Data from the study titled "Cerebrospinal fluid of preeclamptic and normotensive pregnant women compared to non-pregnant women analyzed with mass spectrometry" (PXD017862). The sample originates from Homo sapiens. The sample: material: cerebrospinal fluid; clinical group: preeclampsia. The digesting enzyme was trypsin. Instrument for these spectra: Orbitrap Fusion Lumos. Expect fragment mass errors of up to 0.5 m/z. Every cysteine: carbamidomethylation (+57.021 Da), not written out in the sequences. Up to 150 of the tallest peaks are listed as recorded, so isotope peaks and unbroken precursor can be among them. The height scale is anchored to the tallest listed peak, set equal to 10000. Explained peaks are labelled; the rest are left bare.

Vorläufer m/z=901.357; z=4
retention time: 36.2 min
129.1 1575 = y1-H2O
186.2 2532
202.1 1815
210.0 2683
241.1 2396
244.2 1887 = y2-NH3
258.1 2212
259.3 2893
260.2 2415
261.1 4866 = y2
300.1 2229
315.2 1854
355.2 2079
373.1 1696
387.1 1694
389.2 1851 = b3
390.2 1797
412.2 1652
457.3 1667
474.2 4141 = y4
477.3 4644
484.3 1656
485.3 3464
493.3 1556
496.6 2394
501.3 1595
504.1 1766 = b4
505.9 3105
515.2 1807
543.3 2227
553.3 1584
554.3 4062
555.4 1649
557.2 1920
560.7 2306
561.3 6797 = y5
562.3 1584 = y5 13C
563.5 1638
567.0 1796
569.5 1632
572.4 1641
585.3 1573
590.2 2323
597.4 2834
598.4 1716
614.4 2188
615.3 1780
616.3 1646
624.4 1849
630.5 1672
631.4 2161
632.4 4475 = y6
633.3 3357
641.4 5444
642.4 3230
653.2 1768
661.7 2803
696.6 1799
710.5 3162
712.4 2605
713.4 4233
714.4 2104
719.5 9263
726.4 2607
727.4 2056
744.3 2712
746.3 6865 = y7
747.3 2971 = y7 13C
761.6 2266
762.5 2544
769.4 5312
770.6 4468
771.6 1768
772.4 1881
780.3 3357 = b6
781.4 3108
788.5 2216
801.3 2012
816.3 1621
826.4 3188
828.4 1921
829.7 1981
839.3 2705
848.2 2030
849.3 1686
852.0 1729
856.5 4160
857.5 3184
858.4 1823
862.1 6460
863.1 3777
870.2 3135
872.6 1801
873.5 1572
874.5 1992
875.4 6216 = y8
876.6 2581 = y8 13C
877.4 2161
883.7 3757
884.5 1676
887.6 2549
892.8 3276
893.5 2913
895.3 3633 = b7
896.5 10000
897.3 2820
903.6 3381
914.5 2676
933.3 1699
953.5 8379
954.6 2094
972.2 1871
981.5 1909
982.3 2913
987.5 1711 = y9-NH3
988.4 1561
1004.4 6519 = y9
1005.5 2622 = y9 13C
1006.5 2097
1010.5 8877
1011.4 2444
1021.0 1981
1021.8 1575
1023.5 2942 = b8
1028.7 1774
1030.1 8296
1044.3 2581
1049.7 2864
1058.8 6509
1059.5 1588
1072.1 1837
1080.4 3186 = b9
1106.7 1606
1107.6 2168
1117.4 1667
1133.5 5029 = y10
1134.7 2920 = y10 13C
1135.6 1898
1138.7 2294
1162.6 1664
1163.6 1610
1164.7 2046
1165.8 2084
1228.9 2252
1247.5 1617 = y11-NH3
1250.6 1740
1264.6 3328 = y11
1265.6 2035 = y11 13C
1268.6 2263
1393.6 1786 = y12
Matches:
#1 MQEDEFDQGNQEQEDNSNAEMEEENASNVNK (near certain)
Modified residues: none
Molecular formula: C140H212N42O66S2
Intensity explained: 21%
Cleavages seen: 16 of 30
Source protein: SPARC-like protein 1 (SPARCL1, Q14515)
Species: Homo sapiens
Neutral mass: 3601.399 Da
Stretches of unproven order: M1-E3, E5-F6, N10-A19, N28-V29, N30-K31